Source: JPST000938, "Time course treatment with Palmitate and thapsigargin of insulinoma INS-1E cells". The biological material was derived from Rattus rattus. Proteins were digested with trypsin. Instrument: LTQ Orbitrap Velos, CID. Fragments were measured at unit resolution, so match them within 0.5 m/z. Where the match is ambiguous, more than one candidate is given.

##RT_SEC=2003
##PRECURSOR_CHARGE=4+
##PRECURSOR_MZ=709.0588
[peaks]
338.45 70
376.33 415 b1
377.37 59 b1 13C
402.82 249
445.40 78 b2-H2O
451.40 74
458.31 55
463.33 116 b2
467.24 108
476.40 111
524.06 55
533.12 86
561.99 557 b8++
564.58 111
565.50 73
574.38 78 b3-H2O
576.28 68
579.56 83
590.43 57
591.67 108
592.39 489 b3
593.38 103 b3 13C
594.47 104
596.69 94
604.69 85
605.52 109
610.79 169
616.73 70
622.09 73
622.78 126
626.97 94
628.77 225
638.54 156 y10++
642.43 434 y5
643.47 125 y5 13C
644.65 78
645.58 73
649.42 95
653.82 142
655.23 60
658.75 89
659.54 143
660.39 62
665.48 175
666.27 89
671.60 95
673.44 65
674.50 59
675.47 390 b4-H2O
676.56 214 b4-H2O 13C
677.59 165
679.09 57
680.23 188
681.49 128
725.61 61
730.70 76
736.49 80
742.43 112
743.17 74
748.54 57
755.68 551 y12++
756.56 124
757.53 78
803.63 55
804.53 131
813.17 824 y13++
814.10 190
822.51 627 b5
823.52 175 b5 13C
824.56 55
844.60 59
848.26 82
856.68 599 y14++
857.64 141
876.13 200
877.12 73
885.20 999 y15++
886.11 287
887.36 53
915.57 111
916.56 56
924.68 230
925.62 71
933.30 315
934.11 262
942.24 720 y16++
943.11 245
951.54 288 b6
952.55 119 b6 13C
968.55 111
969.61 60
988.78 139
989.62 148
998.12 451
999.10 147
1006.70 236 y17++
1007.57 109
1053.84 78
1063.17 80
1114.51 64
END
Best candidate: (itraq8)-ASETEENGSDSFM(ox)HSM(ox)DPQLER (prob. 99%)
Theoretical neutral mass: 2832.2121 Da | Intensity explained: 48% | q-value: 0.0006 | Source protein: Dynamin-1 (Dnm1, P21575) | Neutral mass: 2832.206 Da | Order not fixed by the main ion series: T4-E5, S11-F12, M13-D17, P18-R22